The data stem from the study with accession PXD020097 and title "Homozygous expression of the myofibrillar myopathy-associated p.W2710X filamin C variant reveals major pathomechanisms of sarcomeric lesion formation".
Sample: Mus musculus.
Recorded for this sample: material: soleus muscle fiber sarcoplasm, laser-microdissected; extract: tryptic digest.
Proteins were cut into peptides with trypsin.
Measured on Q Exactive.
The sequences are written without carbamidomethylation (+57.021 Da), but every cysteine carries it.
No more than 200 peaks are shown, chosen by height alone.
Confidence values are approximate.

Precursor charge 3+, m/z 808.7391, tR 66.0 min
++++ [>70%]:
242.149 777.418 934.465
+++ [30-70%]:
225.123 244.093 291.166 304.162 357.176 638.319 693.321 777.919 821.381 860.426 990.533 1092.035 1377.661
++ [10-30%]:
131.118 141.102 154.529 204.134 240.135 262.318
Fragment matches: no assignments
Interpretation: unknown
Measured neutral mass: 2423.195 Da